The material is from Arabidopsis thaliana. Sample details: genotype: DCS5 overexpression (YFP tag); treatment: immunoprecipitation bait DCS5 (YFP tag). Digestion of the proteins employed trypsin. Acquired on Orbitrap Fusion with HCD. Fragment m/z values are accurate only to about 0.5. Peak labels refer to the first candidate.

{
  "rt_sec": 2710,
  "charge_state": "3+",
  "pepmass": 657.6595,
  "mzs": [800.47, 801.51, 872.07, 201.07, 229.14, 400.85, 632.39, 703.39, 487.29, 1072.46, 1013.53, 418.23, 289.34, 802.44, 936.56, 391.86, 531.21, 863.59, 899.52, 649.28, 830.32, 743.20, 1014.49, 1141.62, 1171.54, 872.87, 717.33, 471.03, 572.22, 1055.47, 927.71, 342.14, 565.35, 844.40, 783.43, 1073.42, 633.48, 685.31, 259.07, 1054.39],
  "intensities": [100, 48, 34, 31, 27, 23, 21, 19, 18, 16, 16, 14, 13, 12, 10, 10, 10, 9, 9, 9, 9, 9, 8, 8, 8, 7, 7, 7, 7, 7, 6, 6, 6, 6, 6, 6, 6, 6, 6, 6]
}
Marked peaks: [(289.34, "y3 +GGR"), (418.23, "y4 +E"), (531.21, "y5 +I"), (632.39, "y6 +T"), (703.39, "y7 +A"), (800.47, "y8 +P"), (400.85, "y8++"), (899.52, "y9 +V"), (1013.53, "y10 +N"), (1141.62, "y11 +K"), (743.20, "y14++ +DDI"), (872.07, "y16++ +EE"), (936.56, "y17++ +E"), (229.14, "b2 +VE"), (487.29, "b4 +EE"), (717.33, "b6 +DD"), (830.32, "b7 +I"), (1072.46, "b9 +KN"), (1171.54, "b10 +V"), (783.43, "y8-NH3"), (927.71, "y17-H2O++"), (1055.47, "b9-NH3"), (201.07, "a2"), (633.48, "y6 isotope"), (801.51, "y8 isotope"), (1014.49, "y10 isotope"), (1073.42, "b9 isotope")]
Assignment: VEEEDDIKNVPATIEGGR, probability 99%
Calculated monoisotopic mass: 1969.9593 Da
Explained intensity: 83%
Bond coverage: 13 of 17
Observed mass: 1969.957 Da